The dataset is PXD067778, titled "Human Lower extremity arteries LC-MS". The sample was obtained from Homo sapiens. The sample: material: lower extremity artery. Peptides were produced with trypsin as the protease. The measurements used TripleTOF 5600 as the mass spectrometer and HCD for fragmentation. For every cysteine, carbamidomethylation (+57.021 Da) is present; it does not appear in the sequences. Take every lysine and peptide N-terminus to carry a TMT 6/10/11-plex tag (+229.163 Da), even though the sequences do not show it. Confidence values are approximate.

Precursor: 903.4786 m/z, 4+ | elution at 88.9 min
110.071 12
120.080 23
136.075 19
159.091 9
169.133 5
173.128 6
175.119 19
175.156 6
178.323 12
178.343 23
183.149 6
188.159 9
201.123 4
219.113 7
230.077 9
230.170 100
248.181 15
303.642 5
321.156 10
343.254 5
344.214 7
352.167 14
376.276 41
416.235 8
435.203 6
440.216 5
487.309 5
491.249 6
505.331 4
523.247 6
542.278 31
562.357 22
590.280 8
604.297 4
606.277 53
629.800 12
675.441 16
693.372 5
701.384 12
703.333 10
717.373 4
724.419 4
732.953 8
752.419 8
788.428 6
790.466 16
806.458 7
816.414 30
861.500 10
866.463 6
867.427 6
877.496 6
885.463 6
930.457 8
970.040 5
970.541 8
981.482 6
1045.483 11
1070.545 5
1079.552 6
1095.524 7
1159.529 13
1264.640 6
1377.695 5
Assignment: NM(ox)DPLNDNVTSLLNASSDKFVADLWK
Certainty: very high, 99%
Modifications: oxidation on M2; Elemental formula: C151[13C]12H259N36[15N]3O50S; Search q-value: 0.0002; Source protein: Myosin-11 (MYH11, P35749); Position in protein: 595-620; Protein's organism: Homo sapiens; Neutral mass: 3609.885 Da; Order not shown by the fragments: V9-L13, N14-A15, S16-D18, K19-V21
Peak assignments:
110.071 12 ?
120.080 23 F immonium
136.075 19 ?
159.091 9 W immonium
169.133 5 ?
173.128 6 ?
175.119 19 ?
175.156 6 ?
178.323 12 ?
178.343 23 ?
183.149 6 ?
188.159 9 ?
201.123 4 ?
219.113 7 ?
230.077 9 ?
230.170 100 intact tag
248.181 15 ?
303.642 5 ?
321.156 10 ?
343.254 5 ?
344.214 7 b1
352.167 14 ?
376.276 41 y1
416.235 8 ?
435.203 6 ?
440.216 5 int. DPLN
487.309 5 ?
491.249 6 b2
505.331 4 ?
523.247 6 ?
542.278 31 b3-CH4SO
562.357 22 y2
590.280 8 ?
604.297 4 ?
606.277 53 b3
629.800 12 ?
675.441 16 y3
693.372 5 ?
701.384 12 ?
703.333 10 b4
717.373 4 ?
724.419 4 ?
732.953 8 y8^2
752.419 8 b5-CH4SO
788.428 6 ?
790.466 16 y4
806.458 7 ?
816.414 30 b5
861.500 10 y5
866.463 6 b6-CH4SO
867.427 6 ?
877.496 6 y11^2
885.463 6 ?
930.457 8 b6
970.040 5 y13^2
970.541 8 y13^2 isotope
981.482 6 b7-CH4SO
1045.483 11 b7
1070.545 5 ?
1079.552 6 ?
1095.524 7 b8-CH4SO
1159.529 13 b8
1264.640 6 ?
1377.695 5 ?